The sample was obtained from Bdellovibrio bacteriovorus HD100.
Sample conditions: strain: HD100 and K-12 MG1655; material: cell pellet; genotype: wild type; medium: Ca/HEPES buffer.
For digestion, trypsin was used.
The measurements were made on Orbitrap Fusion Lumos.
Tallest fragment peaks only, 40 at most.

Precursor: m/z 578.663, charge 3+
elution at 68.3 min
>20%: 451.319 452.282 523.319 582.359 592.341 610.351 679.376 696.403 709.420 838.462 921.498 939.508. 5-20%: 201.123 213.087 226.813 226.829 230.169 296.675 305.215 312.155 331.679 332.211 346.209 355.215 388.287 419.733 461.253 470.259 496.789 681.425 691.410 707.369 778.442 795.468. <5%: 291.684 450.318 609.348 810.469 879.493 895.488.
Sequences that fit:
1) [TMTpro]-FASVETVNMK[TMTpro] - confident, 99%
Calculated mass: 1732.9679 Da; Bonds covered: 9 of 9; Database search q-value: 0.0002; Source protein: Type II secretion system protein GspH (Bd1590, Q6MMN6); Position in protein: 127-136; Organism: Bdellovibrio bacteriovorus; Order not shown by the fragments: none
Peak annotations: y1 (451.319) | y2 (582.359) | y2(2+) (291.684) | y3 (696.403) | y4 (795.468) | b1 (452.282) | b2 (523.319) | b3 (610.351) | b4 (709.420) | b5 (838.462) | b6 (939.508) | y3-NH3 (679.376) | y4-NH3 (778.442) | y5-NH3 (879.493) | b3-H2O (592.341) | b4-H2O (691.410) | b6-H2O (921.498) | a4 (681.425) | a5 (810.469) | internal TV (201.123) | intact tag (305.215)